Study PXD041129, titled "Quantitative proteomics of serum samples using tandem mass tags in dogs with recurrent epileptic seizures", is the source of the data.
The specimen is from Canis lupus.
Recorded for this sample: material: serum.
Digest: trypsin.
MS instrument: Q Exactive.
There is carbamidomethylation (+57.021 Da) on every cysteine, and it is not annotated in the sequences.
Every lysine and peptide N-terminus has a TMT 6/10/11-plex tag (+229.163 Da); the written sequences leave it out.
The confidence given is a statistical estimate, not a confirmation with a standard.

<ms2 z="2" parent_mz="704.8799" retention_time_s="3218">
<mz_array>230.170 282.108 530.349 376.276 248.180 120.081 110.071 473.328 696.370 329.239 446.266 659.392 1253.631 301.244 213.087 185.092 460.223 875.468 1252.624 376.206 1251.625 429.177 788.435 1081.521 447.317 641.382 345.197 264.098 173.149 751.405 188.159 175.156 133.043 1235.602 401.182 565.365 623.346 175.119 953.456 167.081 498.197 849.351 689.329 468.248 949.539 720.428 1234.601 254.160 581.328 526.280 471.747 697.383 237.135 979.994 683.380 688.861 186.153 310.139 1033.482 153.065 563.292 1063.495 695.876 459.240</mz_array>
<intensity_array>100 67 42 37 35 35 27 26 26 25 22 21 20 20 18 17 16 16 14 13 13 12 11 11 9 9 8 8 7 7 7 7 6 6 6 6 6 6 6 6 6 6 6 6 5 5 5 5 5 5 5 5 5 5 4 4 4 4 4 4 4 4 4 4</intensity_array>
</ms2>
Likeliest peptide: DDTQCLAK, probability 90%
Chemical formula: C53[13C]8H103N13[15N]2O20S
Error: +1.3 ppm
Cleavages seen: 5 of 7
Annotated peaks:
mz,ion
133.043,imm. C(cam)
230.170,intact tag
345.197,b1
376.276,y1
447.317,y2
460.223,b2
689.329,b4
695.876,precursor-H2O(2+)
696.370,precursor-NH3(2+)
720.428,y4
949.539,y6
1033.482,b7